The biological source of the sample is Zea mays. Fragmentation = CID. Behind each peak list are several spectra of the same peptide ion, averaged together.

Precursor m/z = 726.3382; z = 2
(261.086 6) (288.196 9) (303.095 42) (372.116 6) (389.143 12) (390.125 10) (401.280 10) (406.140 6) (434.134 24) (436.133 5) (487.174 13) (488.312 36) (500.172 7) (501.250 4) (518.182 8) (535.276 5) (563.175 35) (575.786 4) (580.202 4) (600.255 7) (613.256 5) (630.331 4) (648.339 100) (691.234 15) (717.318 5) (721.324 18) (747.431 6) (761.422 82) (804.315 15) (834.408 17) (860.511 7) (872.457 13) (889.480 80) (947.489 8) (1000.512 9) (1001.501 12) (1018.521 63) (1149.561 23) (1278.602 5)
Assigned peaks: 288.196 y2 +LR, 401.280 y3 +L, 488.312 y4 +S, 648.339 y5 +C(+57.02), 761.422 y6 +L, 889.480 y7 +Q, 1018.521 y8 +E, 1149.561 y9 +M, 1278.602 y10 +E, 303.095 b2 +(+42.01)-ME, 434.134 b3 +M, 563.175 b4 +E, 691.234 b5 +Q, 804.315 b6 +L, 630.331 y5-H2O, 872.457 y7-NH3, 1000.512 y8-H2O, 1001.501 y8-NH3, 501.250 y8-NH3 2+, 406.140 a3, 717.318 precursor-H2O 2+, 261.086 int EM, 372.116 int EME-H2O, 389.143 int MEQ, 390.125 int EME, 518.182 int EMEQ
Leading candidate: (+42.01)-MEMEQLC(+57.02)SLLR (99%)
PTMs: acetylation on the N-terminus and carbamidomethylation on C7
Calculated mass: 1450.6618 Da
Cleavages seen: 9 of 10